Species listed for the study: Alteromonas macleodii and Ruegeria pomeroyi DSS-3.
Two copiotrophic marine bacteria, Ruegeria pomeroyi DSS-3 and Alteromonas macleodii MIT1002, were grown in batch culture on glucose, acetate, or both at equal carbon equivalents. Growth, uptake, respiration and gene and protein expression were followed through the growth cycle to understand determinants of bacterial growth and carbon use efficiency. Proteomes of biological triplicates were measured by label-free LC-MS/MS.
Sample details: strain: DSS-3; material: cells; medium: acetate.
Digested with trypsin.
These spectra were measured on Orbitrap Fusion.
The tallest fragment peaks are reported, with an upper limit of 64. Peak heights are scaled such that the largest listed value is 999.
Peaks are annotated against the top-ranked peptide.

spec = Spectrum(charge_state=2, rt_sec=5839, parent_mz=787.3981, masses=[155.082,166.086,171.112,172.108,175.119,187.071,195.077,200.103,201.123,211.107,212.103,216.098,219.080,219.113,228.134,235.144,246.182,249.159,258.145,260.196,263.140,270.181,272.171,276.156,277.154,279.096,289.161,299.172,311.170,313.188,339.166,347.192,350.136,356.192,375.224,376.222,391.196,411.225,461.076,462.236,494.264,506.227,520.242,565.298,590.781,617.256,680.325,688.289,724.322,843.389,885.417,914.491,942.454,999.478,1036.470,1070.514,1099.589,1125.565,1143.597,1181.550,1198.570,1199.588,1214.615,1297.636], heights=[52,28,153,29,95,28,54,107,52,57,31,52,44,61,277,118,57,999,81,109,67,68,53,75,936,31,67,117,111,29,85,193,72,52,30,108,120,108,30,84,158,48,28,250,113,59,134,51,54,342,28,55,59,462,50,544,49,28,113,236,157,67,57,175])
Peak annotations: internal-QA-CO = 172.11, internal-DA = 187.07, internal-QA = 200.10, internal-AF = 219.11, internal-VQ = 228.13, internal-YV-CO = 235.14, a2 = 249.16, y2-H2O = 258.15, internal-YV = 263.14, y2 = 276.16, b2 = 277.15, internal-YD = 279.10, internal-VQA = 299.17, y3 = 347.19, internal-YDA = 350.14, internal-VQAG = 356.19, b3 = 376.22, internal-YVQ = 391.20, internal-YVQA = 462.24, y4 = 494.26, y5 = 565.30, y11-H2O++ = 590.78, y6 = 680.33, y7 = 843.39, y8 = 942.45, y9 = 999.48, y10 = 1070.51, y11-NH3 = 1181.55, y11 = 1198.57, y12 = 1297.64
ID: IYVQAGVYDAFAEK
Match probability: 99%
Alternative assignments: -
Elemental formula: C74H108N16O22
Calculated monoisotopic mass: 1572.7824 Da
Error: -0.5 ppm
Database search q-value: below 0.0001
From protein: Succinate-semialdehyde dehydrogenase (gabD-2, Q5LN84)
Measured neutral mass: 1572.782 Da
Order not fixed by the main ion series: I1-Y2, E13-K14